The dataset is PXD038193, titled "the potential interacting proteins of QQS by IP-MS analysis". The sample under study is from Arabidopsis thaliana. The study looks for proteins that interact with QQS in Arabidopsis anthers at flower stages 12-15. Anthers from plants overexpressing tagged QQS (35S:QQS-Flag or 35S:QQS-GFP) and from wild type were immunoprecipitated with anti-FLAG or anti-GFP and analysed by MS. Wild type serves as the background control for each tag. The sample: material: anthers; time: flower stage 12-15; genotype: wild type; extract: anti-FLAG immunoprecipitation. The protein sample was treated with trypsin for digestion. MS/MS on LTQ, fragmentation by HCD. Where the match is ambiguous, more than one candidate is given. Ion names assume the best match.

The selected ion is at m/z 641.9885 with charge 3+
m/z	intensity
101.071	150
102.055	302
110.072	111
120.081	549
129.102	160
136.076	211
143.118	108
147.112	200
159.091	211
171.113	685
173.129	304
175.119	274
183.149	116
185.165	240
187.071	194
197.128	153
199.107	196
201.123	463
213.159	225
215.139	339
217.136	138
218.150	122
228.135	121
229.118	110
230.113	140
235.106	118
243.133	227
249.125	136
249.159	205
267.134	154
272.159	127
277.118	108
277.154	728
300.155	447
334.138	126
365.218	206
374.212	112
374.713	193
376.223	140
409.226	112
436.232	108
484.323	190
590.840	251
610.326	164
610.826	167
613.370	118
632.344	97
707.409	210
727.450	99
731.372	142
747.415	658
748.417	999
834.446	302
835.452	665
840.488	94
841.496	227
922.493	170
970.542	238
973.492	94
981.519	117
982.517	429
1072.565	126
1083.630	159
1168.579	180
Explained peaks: 147.112 -> y1, 218.150 -> y2, 365.218 -> y3, 707.409 -> y6, 835.452 -> y7, 922.493 -> y8, 243.133 -> b2, 129.102 -> y1-H2O, 201.123 -> y2-NH3, 409.226 -> y7-H2O++, 102.055 -> a1, 215.139 -> a2, 101.071 -> imm(Q), 120.081 -> imm(F)
Suggested sequence: ELLNSC(cam)GDLSQTQIFAK (prob. 90%)
Formula: C82H134N22O29S | Calculated mass: 1922.9408 Da | Mass error: +1.5 ppm | Cleavages seen: 7 of 16 | Measured neutral mass: 1922.944 Da | Residues whose order the peaks leave open: E1-L2, L3-L9, T12-I14
Likely also present: LGEFSPTINFR, 2+, precursor 640.84. Ions: 171.113 -> b2, 175.119 -> y1, 300.155 -> b3, 436.232 -> y3, 747.415 -> y6, 834.446 -> y7, 981.519 -> y8